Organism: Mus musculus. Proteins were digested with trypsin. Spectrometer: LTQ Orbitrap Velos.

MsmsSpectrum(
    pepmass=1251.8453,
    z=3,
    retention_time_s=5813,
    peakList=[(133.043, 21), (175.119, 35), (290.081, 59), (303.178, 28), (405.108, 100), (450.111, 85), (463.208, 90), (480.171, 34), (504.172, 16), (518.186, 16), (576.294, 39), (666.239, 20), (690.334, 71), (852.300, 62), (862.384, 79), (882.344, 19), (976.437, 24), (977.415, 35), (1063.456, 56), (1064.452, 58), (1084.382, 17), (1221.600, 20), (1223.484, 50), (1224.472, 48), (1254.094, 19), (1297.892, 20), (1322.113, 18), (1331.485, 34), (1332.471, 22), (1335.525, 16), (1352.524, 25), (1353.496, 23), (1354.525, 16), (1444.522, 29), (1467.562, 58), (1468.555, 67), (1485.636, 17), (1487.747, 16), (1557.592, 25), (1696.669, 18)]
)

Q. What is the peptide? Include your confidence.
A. C(+57.02)EC(+57.02)PTGFSYNDLLLVC(+57.02)EDIDEC(+57.02)SNGDNLC(+57.02)QR
How sure: firm, 99%
Lower-ranked matches: none

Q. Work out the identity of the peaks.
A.
m/z 133.043: a1
m/z 175.119: y1
m/z 290.081: b2
m/z 303.178: y2
m/z 405.108: int. C(+57.02)ED
m/z 450.111: b3
m/z 463.208: y3
m/z 480.171: int. SYND
m/z 504.172: int. VC(+57.02)ED
m/z 576.294: y4
m/z 690.334: y5
m/z 852.300: b7
m/z 862.384: y7
m/z 976.437: y8
m/z 1063.456: y9
m/z 1064.452: y9 13C
m/z 1084.382: b9-H2O
m/z 1223.484: y10
m/z 1352.524: y11
m/z 1467.562: y12
m/z 1468.555: y12 13C

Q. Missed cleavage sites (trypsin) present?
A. The peptide contains none.

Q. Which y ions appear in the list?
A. y1, y2, y3, y4, y5, y7, y8, y9, y10, y11 and y12.

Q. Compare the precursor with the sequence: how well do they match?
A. m/z (calc) = 1251.8459; error = -0.4 ppm.

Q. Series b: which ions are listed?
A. b2, b3 and b7.